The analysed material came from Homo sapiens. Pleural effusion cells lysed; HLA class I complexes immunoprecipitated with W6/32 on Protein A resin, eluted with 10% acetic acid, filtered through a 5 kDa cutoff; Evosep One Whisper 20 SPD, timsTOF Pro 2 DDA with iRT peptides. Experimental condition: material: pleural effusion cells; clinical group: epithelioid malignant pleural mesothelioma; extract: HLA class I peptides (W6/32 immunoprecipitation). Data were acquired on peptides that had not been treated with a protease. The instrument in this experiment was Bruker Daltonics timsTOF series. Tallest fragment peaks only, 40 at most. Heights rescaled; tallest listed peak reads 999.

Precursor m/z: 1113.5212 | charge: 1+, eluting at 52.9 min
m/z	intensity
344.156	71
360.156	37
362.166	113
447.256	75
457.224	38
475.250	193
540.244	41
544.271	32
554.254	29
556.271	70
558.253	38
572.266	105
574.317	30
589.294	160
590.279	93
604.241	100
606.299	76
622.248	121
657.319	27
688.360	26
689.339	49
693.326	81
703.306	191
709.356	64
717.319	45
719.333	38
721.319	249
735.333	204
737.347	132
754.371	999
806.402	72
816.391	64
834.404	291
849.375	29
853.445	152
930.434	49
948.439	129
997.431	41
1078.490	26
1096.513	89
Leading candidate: MEVPTYLNF
Certainty: 0.99
Runners-up: n/a
Modifications: none; Calculated mass: 1112.5212 Da; Precursor mass error: -6.6 ppm; Share of listed intensity explained: 73%; Cleavages seen: 7 of 8; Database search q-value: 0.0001; Species: Homo sapiens; Measured neutral mass: 1112.514 Da
Fragment ions:
  344.156 int PTY-H2O
  360.156 b3
  362.166 int PTY
  475.250 int PTYL
  540.244 b5-H2O
  556.271 y4
  558.253 b5
  589.294 int PTYLN
  657.319 y5
  693.326 a6
  703.306 b6-H2O
  721.319 b6
  737.347 y6-NH3
  754.371 y6
  806.402 a7
  816.391 b7-H2O
  834.404 b7
  853.445 y7
  930.434 b8-H2O
  948.439 b8
  1096.513 p-NH3